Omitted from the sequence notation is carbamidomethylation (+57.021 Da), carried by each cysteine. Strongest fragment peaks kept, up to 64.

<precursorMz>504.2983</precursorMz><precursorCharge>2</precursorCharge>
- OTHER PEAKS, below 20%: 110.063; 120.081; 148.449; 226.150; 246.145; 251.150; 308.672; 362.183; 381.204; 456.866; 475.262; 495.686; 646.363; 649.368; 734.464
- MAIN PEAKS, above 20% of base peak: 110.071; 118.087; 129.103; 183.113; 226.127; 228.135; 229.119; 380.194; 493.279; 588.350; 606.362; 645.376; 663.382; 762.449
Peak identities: 110.071 is Imm-H, 118.087 is y1+, 228.135 is y2-H2O+, 229.119 is y2-NH3+, 246.145 is y2+, 251.150 is internal LH, 362.183 is b3-H2O+, 380.194 is b3+, 475.262 is b4-H2O+, 493.279 is b4+, 588.350 is b5-H2O+, 606.362 is b5+, 645.376 is b6-H2O+, 663.382 is b6+, 762.449 is b7+
Call: ELHLLGVQV
Probability: 99%
PTMs: none | Matched intensity: 72% | Bonds covered: 6 of 8 | Taxon: Homo sapiens | Cleavage: one end was not made by the enzyme

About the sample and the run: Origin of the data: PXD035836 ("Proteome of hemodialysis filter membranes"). Sample from Homo sapiens. Recorded for this sample: material: hemodialysis membrane eluate; clinical group: end stage renal disease; treatment: hemodialysis; extract: chaotropic buffer elution; time: day 5; method: Orbitrap Exploris 480 with FAIMS. For digestion, trypsin was used. Fragmentation | HCD.